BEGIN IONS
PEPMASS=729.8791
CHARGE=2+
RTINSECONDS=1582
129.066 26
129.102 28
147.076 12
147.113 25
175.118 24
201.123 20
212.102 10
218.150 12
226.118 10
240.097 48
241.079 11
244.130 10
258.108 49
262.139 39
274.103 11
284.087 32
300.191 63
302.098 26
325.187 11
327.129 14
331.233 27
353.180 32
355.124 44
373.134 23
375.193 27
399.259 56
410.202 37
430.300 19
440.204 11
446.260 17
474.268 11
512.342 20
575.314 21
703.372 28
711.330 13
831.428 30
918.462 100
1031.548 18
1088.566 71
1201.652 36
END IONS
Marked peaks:
- 175.118: y1 +R
- 474.268: y4 +VAE
- 575.314: y5 +T
- 703.372: y6 +Q
- 831.428: y7 +Q
- 918.462: y8 +S
- 1031.548: y9 +L
- 1088.566: y10 +G
- 1201.652: y11 +L
- 258.108: b2 +EQ
- 240.097: b2-18
- 241.079: b2-17
- 353.180: b3-18
- 410.202: b4-18
- 201.123: int LS
Call: EQLGLSQQTVAER (high)
Modifications: none
Precursor error: -2.6 ppm
Backbone bonds with an ion: 9 of 12
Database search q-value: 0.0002
Observed mass: 1457.744 Da
Order taken from the database: E1-Q2, V10-E12

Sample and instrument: Digestion was done with trypsin. Spectra were recorded on Q Exactive using HCD fragmentation.